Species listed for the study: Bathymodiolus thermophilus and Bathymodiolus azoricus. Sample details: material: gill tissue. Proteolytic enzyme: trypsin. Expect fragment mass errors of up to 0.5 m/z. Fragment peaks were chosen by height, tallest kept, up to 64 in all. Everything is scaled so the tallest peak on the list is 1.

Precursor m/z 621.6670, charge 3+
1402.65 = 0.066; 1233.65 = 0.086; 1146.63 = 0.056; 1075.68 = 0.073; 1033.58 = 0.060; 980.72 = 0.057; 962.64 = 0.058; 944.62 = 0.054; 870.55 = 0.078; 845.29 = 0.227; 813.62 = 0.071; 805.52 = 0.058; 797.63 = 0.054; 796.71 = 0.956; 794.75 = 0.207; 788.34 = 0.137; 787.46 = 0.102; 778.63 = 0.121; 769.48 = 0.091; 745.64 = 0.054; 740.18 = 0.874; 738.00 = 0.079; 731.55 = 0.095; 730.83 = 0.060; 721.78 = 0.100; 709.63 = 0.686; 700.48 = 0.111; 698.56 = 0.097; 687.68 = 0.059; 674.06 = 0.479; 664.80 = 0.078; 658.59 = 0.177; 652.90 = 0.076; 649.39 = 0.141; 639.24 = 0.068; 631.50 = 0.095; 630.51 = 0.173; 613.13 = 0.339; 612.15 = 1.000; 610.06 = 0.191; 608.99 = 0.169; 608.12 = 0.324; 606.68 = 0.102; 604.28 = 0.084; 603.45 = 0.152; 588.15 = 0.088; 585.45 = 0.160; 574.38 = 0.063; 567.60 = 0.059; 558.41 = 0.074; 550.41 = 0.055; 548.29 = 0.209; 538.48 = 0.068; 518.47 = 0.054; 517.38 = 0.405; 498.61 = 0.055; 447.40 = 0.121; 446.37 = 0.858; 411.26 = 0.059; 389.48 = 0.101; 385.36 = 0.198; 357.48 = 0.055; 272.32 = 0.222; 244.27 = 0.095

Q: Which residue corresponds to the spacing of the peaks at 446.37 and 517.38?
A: Delta = 71.01; match: alanine (A) (residue mass 71.04).

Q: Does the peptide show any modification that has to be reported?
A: No, none.

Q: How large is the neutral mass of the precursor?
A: A neutral mass of 1861.979 Da follows from (m/z − 1.00728) × 3.

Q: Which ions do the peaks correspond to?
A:
a3: 244.27
b3: 272.32
b4: 385.36
y3: 389.48
y4: 446.37
y4 iso1: 447.40
y5: 517.38
y5 iso1: 518.47
b10^2: 538.48
b5: 548.29
y11-H2O^2: 550.41
y12^2: 608.12
y6: 630.51
b6: 649.39
y13^2: 658.59
b13^2: 674.06
b14-H2O^2: 700.48
b14^2: 709.63
b15^2: 738.00
y14^2: 740.18
y15-H2O^2: 787.46
b16^2: 794.75
y15^2: 796.71
b17^2: 845.29
b10: 1075.68
b12: 1233.65

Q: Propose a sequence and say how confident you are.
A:
1. DGVIYTPDLTSALAGITR, probability 0.99